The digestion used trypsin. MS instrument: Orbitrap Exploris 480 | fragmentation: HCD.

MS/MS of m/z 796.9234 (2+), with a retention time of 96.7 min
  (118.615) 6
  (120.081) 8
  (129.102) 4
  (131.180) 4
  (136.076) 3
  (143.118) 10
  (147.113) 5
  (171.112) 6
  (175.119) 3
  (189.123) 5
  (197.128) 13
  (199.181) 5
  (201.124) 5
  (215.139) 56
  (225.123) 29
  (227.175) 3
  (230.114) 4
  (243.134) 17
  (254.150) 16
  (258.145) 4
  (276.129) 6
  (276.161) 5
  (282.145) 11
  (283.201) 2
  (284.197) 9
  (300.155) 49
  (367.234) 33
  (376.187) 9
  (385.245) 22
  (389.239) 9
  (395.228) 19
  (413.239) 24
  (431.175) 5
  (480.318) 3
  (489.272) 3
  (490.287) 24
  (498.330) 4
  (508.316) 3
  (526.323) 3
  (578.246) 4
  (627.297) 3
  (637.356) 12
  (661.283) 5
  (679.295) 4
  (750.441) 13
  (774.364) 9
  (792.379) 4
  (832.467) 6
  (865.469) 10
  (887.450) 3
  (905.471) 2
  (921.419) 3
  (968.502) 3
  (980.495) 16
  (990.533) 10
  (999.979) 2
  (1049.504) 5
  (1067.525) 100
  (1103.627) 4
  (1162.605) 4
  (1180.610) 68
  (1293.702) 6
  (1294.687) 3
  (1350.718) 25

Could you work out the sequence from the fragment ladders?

The 2+ precursor ion, m/z 796.9234, has neutral mass 1591.832 Da.

y series read C-terminus first; origin at water plus a proton (19.018):
y1 147.113: +128.095 = K
y3 389.239: +242.126 = possibly E + L/I, or K + N (order not shown)
y4 490.287: +101.048 = T
y5 637.356: +147.069 = F
y6 750.441: +113.085 = L/I
y7 865.469: +115.028 = D
y8 980.495: +115.026 = D
y9 1067.525: +87.030 = S
y10 1180.610: +113.085 = L/I
y11 1293.702: +113.092 = L/I
y12 1350.718: +57.016 = G
What is left from the last y ion to MH+: 242.12 = possibly E + L/I, or K + N (order not shown)

Series: b; read from: N-terminus; start: a proton (1.007):
b2 243.134: +242.127 = possibly E + L/I, or K + N (order not shown)
b3 300.155: +57.021 = G
b4 413.239: +113.084 = L/I
b5 526.323: +113.084 = L/I

Sequence with mass gaps: <gap 242.127>GLLSDDLFT<gap 242.126>K. L = Leu or Ile.

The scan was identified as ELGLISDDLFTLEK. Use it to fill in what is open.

242.127 = EL (calculated 242.127)
242.126 = LE (calculated 242.127)
Its calculated mass is 1591.835 Da, and the precursor gives 1591.832.

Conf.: 0.99
Annotated peaks: 1067.53 is y9 | 1180.61 is y10 | 215.14 is a2 | 300.16 is b3 | 225.12 is b2-H2O | 1350.72 is y12 | 413.24 is b4 | 490.29 is y4 | 385.25 is a4 | 395.23 is b4-H2O | 243.13 is b2 | 980.50 is y8 | 750.44 is y6 | 637.36 is y5 | 282.15 is b3-H2O | 143.12 is internal LG-CO | 865.47 is y7 | 389.24 is y3 | 284.20 is internal LGL | 120.08 is F immonium | 1293.70 is y11 | 171.11 is internal LG | 147.11 is y1 | 199.18 is internal LI-CO | 431.18 is internal ISDD | 201.12 is internal IS | 498.33 is a5 | 1162.61 is y10-H2O | 258.15 is y2-H2O | 129.10 is y1-H2O | 526.32 is b5 | 227.18 is internal LI | 508.32 is b5-H2O
Likely also present: FDLLISAPSQVFVR, 2+, precursor 796.45. Ions: 175.12 is y1 | 376.19 is b3 | 489.27 is b4 | 832.47 is y7 | 990.53 is y9 | 1103.63 is y10